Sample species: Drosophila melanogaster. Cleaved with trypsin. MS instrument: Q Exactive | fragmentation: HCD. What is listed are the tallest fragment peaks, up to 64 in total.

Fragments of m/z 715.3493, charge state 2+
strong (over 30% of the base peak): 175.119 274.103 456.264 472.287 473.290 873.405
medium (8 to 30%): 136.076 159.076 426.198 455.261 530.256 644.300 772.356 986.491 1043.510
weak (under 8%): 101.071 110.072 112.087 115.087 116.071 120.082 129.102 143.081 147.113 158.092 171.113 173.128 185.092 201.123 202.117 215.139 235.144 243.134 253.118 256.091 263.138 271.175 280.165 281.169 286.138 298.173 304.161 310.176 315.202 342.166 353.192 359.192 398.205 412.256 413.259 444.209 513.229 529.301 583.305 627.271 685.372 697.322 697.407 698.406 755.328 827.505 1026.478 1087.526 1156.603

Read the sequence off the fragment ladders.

Precursor (2+) at m/z 715.3493: neutral mass 1428.684 Da.

y series, read from the C-terminus, beginning at water plus a proton (19.018):
y1 175.119: +156.101 = R
y2 304.161: +129.042 = E
y4 530.256: +226.095 = a gap that could be E + P
y5 644.300: +114.044 = N
y6 772.356: +128.056 = Q
y7 873.405: +101.049 = T
y8 986.491: +113.086 = L/I
y9 1043.510: +57.019 = G
y10 1156.603: +113.093 = L/I
From the final y ion to the full peptide (MH+): 273.09 = a gap, left open

Take a proton (1.007) as the start and read the b series from the N-terminus:
b2 159.076: +158.069 = a gap that could be A + S, or G + T
b3 274.103: +115.027 = D
b5 444.209: +170.106 = a gap that could be A + V, or G + L/I

That gives [158.069]DLGLTQN[226.095]ER; these steps do not settle the rest. Leu and Ile weigh the same, so both are written L.

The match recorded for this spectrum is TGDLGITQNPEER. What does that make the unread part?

158.069 Da is TG, whose residues add up to 158.069.
226.095 Da is PE, whose residues add up to 226.095.
Calculated mass 1428.684 Da; observed 1428.684 Da.

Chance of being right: 99%
Identified fragments: 101.071 (immonium Q), 112.087 (immonium R-NH3), 158.092 (y1-NH3), 159.076 (b2), 175.119 (y1), 256.091 (b3-H2O), 274.103 (b3), 286.138 (internal GDL), 304.161 (y2), 426.198 (b5-H2O), 444.209 (b5), 513.229 (y4-NH3), 530.256 (y4), 627.271 (y5-NH3), 644.300 (y5), 755.328 (y6-NH3), 772.356 (y6), 873.405 (y7), 986.491 (y8), 1026.478 (y9-NH3), 1043.510 (y9), 1156.603 (y10)